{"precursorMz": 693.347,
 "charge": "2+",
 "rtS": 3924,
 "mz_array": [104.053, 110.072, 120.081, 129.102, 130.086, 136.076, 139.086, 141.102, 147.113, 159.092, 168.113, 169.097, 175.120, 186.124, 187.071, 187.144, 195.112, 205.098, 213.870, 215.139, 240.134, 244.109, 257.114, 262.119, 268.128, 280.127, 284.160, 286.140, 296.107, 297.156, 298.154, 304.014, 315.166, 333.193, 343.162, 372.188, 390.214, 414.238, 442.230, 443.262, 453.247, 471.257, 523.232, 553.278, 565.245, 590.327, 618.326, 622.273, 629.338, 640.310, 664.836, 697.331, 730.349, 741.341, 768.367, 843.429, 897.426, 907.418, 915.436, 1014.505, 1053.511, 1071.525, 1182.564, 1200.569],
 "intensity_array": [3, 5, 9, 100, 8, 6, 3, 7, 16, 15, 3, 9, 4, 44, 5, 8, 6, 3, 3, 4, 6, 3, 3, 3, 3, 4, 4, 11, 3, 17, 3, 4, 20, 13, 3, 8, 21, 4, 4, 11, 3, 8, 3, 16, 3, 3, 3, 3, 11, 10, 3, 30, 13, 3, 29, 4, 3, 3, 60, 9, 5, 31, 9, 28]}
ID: GKEGVFAGSYGWK
Match confidence: 99%
Could also be: nothing close
Mods: none
Formula: C65H92N16O18
Explained intensity: 82%
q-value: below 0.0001
Protein match: Biotin sulfoxide reductase (bisC, A0AAI8MPH3)
Position in protein: 151-163
Protein's organism: Helicobacter cinaedi
Neutral mass: 1384.679 Da
Residues the ladder does not order: none
Peak identities: 147.113 -> y1; 333.193 -> y2; 390.214 -> y3; 553.278 -> y4; 640.310 -> y5; 697.331 -> y6; 768.367 -> y7; 915.436 -> y8; 1014.505 -> y9; 1071.525 -> y10; 1200.569 -> y11; 664.836 -> y12++; 186.124 -> b2; 315.166 -> b3; 372.188 -> b4; 471.257 -> b5; 618.326 -> b6; 129.102 -> y1-H2O; 130.086 -> y1-NH3; 897.426 -> y8-H2O; 1182.564 -> y11-H2O; 168.113 -> b2-H2O; 169.097 -> b2-NH3; 297.156 -> b3-H2O; 453.247 -> b5-H2O; 443.262 -> a5; 590.327 -> a6; 187.071 -> EG internal; 244.109 -> GW internal; 268.128 -> EGV-H2O internal; 286.140 -> EGV internal; 414.238 -> KEGV internal; 120.081 -> F immonium; 136.076 -> Y immonium; 159.092 -> W immonium

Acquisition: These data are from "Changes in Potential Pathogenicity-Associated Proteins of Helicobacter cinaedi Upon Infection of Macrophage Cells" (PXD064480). Origin (species): Helicobacter cinaedi CCUG 18818 = ATCC BAA-847. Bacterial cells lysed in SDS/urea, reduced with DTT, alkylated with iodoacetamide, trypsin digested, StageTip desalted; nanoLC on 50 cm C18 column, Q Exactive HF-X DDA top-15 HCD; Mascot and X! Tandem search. The sample: strain: ATCC BAA-847. Digested with trypsin.